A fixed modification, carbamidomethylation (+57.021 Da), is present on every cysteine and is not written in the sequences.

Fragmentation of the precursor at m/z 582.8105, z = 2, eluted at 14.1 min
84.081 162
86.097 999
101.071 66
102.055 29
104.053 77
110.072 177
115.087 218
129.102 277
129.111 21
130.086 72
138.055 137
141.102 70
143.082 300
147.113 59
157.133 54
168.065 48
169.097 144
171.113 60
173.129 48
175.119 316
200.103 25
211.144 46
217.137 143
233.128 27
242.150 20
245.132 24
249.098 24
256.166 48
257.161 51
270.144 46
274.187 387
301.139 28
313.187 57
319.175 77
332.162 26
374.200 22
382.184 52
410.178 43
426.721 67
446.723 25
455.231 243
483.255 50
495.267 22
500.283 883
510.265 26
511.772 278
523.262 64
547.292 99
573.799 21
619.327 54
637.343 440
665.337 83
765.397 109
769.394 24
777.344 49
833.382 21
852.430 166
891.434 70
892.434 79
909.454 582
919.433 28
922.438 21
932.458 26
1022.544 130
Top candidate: AALGSQHPEVR
Conf.: 0.99
Mods: none
Formula: C49H81N17O16
Theoretical neutral mass: 1163.6047 Da
Source protein: WD domain G-beta repeat/PBS lyase HEAT-like repeat protein (MXAN_0142, Q1DFZ8)
Species: Myxococcus xanthus
Residues the ladder does not order: P8-E9
Assignments:
* 86.097 = Imm-L/I
* 101.071 = Imm-Q
* 102.055 = Imm-E
* 110.072 = Imm-H
* 115.087 = a(2)
* 143.082 = b(2)
* 171.113 = internal LG
* 175.119 = y(1)
* 242.150 = internal ALG
* 256.166 = b(3)
* 257.161 = y(2)-NH3
* 274.187 = y(2)
* 313.187 = b(4)
* 319.175 = y(5)(2+)
* 374.200 = y(6)-H2O(2+)
* 410.178 = internal GSQH
* 426.721 = y(7)(2+)
* 446.723 = y(8)-NH3(2+)
* 455.231 = y(8)(2+)
* 483.255 = y(4)-NH3
* 500.283 = y(4)
* 510.265 = b(6)-H2O
* 511.772 = y(9)(2+)
* 547.292 = y(10)(2+)
* 573.799 = precursor-H2O(2+)
* 619.327 = y(5)-H2O
* 637.343 = y(5)
* 665.337 = b(7)
* 765.397 = y(6)
* 852.430 = y(7)
* 891.434 = b(9)
* 892.434 = y(8)-NH3
* 909.454 = y(8)
* 1022.544 = y(9)

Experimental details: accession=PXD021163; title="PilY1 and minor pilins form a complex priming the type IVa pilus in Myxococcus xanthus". Source species: Myxococcus xanthus DK 1622. Recorded for this sample: strain: DK1622 derivative. Enzymatic digestion was performed using trypsin. Run on Q Exactive.